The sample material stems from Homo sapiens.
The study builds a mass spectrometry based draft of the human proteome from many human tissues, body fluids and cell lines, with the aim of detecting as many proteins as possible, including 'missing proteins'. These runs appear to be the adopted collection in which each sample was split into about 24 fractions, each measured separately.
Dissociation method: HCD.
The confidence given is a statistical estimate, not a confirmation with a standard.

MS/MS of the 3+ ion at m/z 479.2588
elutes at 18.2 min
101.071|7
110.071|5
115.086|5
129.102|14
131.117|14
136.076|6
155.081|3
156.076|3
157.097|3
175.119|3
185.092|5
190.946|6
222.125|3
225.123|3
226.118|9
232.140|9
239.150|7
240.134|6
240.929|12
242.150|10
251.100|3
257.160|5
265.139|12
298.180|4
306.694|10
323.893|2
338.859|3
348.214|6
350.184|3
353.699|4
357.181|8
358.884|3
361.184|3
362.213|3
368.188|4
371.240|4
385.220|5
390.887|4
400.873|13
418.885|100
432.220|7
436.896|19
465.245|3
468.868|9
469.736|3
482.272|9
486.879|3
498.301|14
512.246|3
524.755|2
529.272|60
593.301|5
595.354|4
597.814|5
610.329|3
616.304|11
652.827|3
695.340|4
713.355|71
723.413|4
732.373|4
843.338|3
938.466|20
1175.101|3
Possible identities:
- LQKQPQPSPAEGR	secure, 99%
Mods: none; Mass error: -2.3 ppm; Backbone bonds with an ion: 10 of 12; Protein match: Methionine--tRNA ligase, cytoplasmic (MARS1, P56192); Protein positions: 202-214; Neutral mass: 1434.755 Da; Order not shown by the fragments: L1-Q2, K3-Q4
What each peak is: 713.355 y7, 529.272 y5, 938.466 y9, 498.301 b4, 265.139 y5²⁺, 616.304 y6, 242.150 b2, 232.140 y2, 226.118 int QP, 482.272 int QKQP, 357.181 y7²⁺, 101.071 imm(Q), 432.220 y4, 385.220 int QKQ, 597.814 y11²⁺, 257.160 int QK, 185.092 int PS, 353.699 b6-NH3²⁺, 595.354 b5, 298.180 b5²⁺, 695.340 y7-H2O, 723.413 b6, 469.736 y9²⁺, 512.246 y5-NH3, 225.123 b2-NH3, 362.213 b6²⁺, 157.097 int PS-CO, 361.184 y3, 175.119 y1, 524.755 y10-H2O²⁺